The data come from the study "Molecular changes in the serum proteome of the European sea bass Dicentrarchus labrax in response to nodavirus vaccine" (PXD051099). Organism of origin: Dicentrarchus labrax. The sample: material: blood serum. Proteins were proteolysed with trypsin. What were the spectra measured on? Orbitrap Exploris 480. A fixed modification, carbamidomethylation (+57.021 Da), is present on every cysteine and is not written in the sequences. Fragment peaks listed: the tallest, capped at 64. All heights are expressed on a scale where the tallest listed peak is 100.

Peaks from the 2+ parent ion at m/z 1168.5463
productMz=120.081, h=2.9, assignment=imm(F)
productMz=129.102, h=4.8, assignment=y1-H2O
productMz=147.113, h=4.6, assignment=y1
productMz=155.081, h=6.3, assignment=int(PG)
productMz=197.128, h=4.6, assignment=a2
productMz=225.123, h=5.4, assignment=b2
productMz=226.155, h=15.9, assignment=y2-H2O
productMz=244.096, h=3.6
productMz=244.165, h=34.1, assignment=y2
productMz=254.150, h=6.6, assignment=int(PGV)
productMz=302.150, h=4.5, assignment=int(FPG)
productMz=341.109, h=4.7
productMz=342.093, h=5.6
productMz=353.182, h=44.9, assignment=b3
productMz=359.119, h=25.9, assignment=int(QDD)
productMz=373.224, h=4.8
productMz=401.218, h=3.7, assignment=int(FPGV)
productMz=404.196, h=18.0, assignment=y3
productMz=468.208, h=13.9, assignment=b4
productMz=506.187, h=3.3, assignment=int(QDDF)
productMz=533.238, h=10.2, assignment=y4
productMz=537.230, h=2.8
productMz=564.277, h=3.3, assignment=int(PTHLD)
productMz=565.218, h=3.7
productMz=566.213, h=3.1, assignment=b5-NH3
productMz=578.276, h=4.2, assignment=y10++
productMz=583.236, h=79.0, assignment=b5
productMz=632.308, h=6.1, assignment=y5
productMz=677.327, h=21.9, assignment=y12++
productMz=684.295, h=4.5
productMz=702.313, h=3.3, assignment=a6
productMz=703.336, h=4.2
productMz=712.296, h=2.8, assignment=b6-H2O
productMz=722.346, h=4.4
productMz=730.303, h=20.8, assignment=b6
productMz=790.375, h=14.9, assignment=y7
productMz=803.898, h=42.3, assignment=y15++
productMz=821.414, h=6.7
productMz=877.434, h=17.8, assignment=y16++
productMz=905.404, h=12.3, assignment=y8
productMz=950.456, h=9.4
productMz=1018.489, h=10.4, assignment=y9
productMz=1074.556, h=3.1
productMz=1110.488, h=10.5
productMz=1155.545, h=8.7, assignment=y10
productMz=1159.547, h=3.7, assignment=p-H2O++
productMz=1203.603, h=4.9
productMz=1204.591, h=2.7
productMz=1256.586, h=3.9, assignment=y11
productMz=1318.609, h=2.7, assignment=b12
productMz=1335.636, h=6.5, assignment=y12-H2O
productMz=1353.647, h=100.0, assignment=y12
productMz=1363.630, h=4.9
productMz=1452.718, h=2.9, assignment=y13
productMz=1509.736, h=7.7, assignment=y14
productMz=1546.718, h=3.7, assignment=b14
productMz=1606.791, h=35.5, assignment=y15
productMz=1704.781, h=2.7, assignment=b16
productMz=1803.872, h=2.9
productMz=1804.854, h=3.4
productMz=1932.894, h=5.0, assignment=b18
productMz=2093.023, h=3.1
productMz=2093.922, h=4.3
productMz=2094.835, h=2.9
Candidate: (-17.03)-QIQDDFPGVPTHLDSAVECPK
Posterior probability: 0.99
Modifications: cyclisation to pyroglutamate on the N-terminus
Calculated mass: 2335.0791 Da
Matched intensity: 87%
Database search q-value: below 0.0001
Precursor neutral mass: 2335.078 Da